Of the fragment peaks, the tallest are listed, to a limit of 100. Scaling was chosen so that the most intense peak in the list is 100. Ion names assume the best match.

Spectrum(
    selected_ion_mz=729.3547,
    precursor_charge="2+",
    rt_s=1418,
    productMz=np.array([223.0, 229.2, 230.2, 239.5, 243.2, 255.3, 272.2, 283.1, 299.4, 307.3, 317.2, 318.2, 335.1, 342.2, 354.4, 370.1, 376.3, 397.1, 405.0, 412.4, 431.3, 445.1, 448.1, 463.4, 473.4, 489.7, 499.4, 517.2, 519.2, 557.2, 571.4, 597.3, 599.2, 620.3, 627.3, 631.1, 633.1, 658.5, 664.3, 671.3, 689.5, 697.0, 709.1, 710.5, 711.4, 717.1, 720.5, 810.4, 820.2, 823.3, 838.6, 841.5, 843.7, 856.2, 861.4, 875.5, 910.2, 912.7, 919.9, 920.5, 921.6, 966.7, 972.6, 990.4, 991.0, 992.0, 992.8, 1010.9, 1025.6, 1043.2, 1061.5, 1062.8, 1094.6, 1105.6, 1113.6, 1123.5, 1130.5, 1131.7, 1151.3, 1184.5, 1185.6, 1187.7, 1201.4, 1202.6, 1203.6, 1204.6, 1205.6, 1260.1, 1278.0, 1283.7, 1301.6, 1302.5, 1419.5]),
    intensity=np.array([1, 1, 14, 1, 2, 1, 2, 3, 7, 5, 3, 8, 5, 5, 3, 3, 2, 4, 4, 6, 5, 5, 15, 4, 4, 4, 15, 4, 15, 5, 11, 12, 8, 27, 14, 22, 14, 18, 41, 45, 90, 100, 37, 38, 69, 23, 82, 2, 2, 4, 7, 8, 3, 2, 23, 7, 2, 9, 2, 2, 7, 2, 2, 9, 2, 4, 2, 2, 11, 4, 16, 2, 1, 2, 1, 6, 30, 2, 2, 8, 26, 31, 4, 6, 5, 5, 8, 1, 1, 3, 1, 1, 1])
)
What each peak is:
317.2 → y2-H2O+
318.2 → y2-NH3+
335.1 → y2+
370.1 → b2-H3PO4+
397.1 → b1+
448.1 → y3+
499.4 → b3-H3PO4+
519.2 → y4+
597.3 → b3+
620.3 → y5+
627.3 → b4-H3PO4+
720.5 → parent-H2O++
810.4 → a5+
841.5 → b6-H3PO4+
861.4 → y7+
990.4 → y8+
1025.6 → b8-H3PO4+
1061.5 → y9+
1105.6 → b8-H2O+
1123.5 → b8+
1185.6 → b9-H3PO4+
1283.7 → b9+
Call: [TMT6plex]-S[Phospho]AEQITALC[Carbamidomethyl]R
Conf.: 99%
Modifications: a TMT 6/10/11-plex tag on the N-terminus, phosphorylation on S1 and carbamidomethylation on C9 | Calculated mass: 1456.6948 Da | Observed mass: 1456.695 Da | Order not fixed by the main ion series: Q4-I5

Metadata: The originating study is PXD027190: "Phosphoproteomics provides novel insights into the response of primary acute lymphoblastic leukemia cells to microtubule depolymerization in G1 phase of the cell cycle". The specimen is from Homo sapiens. The study asks which protein expression and phosphorylation changes follow microtubule depolymerization by vincristine in G1-phase primary acute lymphoblastic leukemia cells. Elutriated G1 cells were treated with vehicle or vincristine for 12 h, with or without palbociclib pretreatment to block death induction, in biological triplicate and measured by TMT-multiplexed phosphoproteomics and total proteomics. Conditions of this sample: strain: ALL-5 primary acute lymphoblastic leukemia cells; material: cells (G1 phase, elutriated); health: acute lymphoblastic leukemia; medium: Iscove's Modified Dulbecco's Medium with supplements; extract: phosphopeptide enriched (TiO2 and Fe-NTA). enzyme=trypsin. Source instrument: Orbitrap Fusion Lumos. Fragment m/z values are accurate only to about 0.5.